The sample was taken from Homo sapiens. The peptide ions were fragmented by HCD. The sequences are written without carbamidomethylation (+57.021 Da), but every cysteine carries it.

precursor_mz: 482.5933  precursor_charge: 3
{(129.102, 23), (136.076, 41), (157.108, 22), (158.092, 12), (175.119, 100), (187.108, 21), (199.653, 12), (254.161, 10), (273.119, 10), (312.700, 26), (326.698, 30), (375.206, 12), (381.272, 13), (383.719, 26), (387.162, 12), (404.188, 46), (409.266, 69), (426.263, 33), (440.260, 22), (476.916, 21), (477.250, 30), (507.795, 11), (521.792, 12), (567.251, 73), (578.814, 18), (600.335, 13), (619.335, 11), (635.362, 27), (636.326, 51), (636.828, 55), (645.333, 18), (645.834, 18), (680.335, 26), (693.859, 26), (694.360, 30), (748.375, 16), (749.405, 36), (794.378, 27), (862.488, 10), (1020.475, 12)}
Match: RRLPENLYNDR (confidence 0.99)
Calculated monoisotopic mass: 1444.7535 Da | Cleavages seen: 9 of 10 | Source protein: Cytochrome b-c1 complex subunit 7 (UQCRB, P14927) | Precursor neutral mass: 1444.758 Da
Peak identities: {"immonium Y": 136.076, "b2^2": 157.108, "y1-17": 158.092, "y1": 175.119, "y2-17": 273.119, "b5^2": 326.698, "b6-17^2": 375.206, "b6^2": 383.719, "y3-17": 387.162, "y3": 404.188, "b3-17": 409.266, "b7^2": 440.260, "precursor-17^3": 476.916, "precursor-17^3 isotope": 477.250, "b8^2": 521.792, "y4": 567.251, "b9^2": 578.814, "b5-17": 635.362, "b10^2": 636.326, "b10^2 isotope": 636.828, "y10^2": 645.333, "y10^2 isotope": 645.834, "y5": 680.335, "b6-17": 749.405, "y6": 794.378, "b7-17": 862.488, "y8": 1020.475}